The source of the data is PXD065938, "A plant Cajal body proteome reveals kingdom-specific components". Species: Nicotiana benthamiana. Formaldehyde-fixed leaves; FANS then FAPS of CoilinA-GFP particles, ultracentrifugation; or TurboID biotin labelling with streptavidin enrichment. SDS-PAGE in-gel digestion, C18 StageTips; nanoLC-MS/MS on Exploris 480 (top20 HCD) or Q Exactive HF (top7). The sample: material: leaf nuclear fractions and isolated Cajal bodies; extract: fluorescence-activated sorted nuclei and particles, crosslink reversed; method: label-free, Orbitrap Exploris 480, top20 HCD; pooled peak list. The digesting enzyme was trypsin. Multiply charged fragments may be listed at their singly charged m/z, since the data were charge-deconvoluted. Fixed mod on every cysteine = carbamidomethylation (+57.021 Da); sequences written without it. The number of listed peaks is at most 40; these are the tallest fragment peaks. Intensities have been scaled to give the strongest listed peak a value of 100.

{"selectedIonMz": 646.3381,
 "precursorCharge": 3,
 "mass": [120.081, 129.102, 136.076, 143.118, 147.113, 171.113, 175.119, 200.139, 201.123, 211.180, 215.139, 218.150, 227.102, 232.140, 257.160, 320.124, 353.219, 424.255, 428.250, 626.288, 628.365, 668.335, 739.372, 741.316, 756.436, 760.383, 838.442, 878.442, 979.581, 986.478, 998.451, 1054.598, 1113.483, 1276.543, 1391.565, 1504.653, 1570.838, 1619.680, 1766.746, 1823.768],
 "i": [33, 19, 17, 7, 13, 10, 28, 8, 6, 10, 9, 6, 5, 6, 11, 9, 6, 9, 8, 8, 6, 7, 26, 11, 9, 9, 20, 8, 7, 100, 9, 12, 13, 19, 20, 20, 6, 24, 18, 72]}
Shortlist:
1. QAVQSPGAVLPEIQEGDAK	90%
Monoisotopic mass: 1935.9902 Da; Precursor mass error: +1.2 ppm; Cleavages seen: 7 of 18; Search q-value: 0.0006; Neutral mass: 1935.992 Da; Order not shown by the fragments: Q1-G7, P11-E12, I13-D17
Ion assignments: 129.10 is y1-H2O+; 147.11 is y1+; 200.14 is y2-H2O+; 201.12 is y2-NH3+; 218.15 is y2+; 668.34 is b7+; 739.37 is b8+; 760.38 is y7+; 838.44 is b9+; 986.48 is y9+